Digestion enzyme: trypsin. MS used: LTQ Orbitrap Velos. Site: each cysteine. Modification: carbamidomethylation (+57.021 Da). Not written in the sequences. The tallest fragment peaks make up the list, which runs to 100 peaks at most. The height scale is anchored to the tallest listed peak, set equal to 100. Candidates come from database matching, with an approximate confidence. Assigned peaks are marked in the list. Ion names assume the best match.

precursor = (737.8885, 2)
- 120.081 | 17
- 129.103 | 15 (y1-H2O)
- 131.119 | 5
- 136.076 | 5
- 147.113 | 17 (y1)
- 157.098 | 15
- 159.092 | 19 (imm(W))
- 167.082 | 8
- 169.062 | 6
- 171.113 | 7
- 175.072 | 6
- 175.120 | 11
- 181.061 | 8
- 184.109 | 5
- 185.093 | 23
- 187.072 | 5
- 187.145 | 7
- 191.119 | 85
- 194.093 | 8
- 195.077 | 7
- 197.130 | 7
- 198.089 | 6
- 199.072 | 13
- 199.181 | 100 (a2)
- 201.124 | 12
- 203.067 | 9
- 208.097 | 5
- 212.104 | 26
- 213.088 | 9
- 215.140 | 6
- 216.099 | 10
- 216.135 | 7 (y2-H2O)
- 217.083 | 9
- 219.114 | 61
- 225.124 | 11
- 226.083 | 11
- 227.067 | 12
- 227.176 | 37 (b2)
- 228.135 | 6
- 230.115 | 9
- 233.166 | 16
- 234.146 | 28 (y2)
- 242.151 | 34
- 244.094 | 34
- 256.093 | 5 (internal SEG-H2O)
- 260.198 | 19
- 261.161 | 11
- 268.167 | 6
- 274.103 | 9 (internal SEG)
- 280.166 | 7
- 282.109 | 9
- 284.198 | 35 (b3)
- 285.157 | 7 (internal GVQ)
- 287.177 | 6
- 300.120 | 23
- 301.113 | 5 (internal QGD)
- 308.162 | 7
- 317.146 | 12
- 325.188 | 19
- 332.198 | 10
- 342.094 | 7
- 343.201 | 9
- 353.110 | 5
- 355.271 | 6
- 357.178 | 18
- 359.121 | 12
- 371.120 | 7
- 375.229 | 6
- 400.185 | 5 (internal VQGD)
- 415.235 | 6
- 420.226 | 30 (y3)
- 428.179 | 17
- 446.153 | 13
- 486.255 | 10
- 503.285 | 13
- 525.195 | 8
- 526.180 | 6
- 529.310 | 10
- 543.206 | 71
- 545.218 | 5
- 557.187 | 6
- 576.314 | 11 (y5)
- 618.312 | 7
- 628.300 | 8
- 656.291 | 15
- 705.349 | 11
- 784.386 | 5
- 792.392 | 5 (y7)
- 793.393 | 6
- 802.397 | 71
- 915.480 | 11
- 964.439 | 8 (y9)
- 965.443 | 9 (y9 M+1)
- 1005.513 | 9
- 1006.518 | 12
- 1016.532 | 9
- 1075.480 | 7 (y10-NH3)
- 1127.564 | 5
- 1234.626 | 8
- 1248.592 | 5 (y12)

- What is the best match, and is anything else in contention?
  #1 LIGVQGDSEGVWSK (prob. 99%)